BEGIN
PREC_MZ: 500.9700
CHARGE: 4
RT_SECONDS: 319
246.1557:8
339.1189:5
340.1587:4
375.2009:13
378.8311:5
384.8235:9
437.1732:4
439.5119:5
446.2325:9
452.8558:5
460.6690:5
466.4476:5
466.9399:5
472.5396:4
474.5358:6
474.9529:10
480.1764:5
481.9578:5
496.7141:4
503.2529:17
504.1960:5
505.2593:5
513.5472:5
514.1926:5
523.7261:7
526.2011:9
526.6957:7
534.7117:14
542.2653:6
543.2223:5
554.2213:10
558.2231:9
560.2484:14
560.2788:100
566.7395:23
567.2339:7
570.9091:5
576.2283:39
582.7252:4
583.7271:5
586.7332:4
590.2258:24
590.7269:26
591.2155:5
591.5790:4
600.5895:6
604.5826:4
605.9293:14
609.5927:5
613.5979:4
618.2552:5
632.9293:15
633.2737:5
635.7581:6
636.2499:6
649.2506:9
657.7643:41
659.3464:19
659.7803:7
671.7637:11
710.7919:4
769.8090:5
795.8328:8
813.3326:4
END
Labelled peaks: no ion series assigned
Rank 1: unassigned
Observed mass: 1999.851 Da

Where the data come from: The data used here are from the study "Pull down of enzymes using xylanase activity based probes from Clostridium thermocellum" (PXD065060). The sample analysed here came from Acetivibrio thermocellus DSM 2360. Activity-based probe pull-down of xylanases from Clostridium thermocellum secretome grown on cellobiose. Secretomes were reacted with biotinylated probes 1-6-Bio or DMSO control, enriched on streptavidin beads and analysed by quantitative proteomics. The sample: strain: DSM 2360; material: secretome; medium: MTC medium with cellobiose; treatment: vehicle (DMSO). The peptides come from proteins digested with trypsin. The data come from timsTOF HT.